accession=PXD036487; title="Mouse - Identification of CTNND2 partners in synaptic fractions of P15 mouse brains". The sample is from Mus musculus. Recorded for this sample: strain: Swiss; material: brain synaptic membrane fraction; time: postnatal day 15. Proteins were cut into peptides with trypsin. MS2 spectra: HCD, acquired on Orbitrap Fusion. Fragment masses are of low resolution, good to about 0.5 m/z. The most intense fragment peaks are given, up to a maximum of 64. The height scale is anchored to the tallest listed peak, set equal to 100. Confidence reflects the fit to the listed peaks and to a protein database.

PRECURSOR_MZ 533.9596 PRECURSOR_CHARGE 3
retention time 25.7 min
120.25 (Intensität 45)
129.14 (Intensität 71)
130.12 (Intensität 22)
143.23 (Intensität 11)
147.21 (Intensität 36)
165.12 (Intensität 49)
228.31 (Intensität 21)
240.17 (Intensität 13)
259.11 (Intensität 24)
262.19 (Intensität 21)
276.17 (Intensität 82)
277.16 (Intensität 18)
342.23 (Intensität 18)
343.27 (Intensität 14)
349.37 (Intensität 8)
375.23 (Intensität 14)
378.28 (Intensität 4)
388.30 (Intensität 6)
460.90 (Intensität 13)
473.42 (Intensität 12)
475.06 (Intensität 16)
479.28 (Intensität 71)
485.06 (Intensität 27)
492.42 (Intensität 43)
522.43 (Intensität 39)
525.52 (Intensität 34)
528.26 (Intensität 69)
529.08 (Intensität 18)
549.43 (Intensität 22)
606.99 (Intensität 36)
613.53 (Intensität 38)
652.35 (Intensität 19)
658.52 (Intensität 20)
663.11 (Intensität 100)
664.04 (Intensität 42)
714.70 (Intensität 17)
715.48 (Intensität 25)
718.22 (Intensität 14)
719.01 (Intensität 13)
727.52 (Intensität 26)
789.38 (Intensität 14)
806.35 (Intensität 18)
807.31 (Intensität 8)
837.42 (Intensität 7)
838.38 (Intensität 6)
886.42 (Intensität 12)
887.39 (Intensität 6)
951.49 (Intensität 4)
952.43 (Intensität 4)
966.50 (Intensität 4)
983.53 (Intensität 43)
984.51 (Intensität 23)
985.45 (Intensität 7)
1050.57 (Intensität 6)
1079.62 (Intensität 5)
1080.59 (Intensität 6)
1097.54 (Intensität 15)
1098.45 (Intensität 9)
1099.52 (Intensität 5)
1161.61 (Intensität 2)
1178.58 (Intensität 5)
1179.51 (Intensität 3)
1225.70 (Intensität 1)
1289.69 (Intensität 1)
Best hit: FQVKNPPHTYIQK - 0.99
Modified residues: none
Molecular formula: C75H114N20O19
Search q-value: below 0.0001
Order not fixed by the main ion series: F1-Q2, I11-Q12
Annotated peaks:
m/z 663.11: y11 2+
m/z 276.17: b2
m/z 129.14: y1-H2O
m/z 528.26: prec-H2O 3+
m/z 120.25: imm. F
m/z 492.42: y8 2+
m/z 983.53: y8
m/z 613.53: y10 2+
m/z 606.99: b10 2+
m/z 147.21: y1
m/z 525.52: b9 2+
m/z 259.11: b2-NH3
m/z 984.51: y8 iso1
m/z 549.43: y9 2+
m/z 652.35: y5
m/z 475.06: b8 2+
m/z 1097.54: y9
m/z 375.23: b3
m/z 789.38: y6
m/z 886.42: y7
m/z 1098.45: y9 iso1
m/z 887.39: y7 iso1
m/z 1080.59: y9-NH3
m/z 388.30: y3
m/z 1079.62: y9-H2O
m/z 966.50: y8-NH3
m/z 1225.70: y10